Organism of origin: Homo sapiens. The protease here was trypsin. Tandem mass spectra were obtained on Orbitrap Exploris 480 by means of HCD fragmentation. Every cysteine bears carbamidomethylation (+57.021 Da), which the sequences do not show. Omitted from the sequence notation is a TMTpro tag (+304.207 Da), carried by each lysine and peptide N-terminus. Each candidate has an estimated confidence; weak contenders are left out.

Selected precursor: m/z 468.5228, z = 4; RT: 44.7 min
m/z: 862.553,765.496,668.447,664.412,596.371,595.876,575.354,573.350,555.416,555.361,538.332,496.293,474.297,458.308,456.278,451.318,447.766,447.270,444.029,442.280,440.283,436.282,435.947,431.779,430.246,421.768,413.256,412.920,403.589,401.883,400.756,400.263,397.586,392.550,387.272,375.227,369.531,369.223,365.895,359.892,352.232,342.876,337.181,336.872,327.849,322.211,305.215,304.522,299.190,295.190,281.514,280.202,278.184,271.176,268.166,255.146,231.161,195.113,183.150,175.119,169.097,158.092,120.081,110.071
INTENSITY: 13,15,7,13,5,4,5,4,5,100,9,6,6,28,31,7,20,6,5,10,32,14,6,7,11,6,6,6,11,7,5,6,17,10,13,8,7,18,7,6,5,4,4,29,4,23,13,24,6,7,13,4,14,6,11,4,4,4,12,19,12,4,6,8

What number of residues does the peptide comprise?
A total of 13 residues.

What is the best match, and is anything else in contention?
QRPRS[Phospho]PPLPAVIR
Assignment confidence: 98%
Next best: none close

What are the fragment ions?
175.119 y1; 387.272 y3; 458.308 y4; 555.361 y5; 278.184 y5^2; 668.447 y6; 765.496 y7; 862.553 y8; 431.779 y8^2; 295.190 b2^2; 421.768 b4^2; 281.514 b4^3; 337.181 b5^3; 369.531 b6^3; 401.883 b7^3; 158.092 y1-NH3; 271.176 y2-NH3; 538.332 y5-NH3; 413.256 b4-NH3^2; 456.278 b5-H3PO4^2; 444.029 precursor-H3PO4^4; 169.097 int(PA); 195.113 int(PP); 268.166 int(PAV); 575.354 int(PPLPAV); 305.215 cleaved tag

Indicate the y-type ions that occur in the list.
y1, y3, y4, y5, y6, y7 and y8.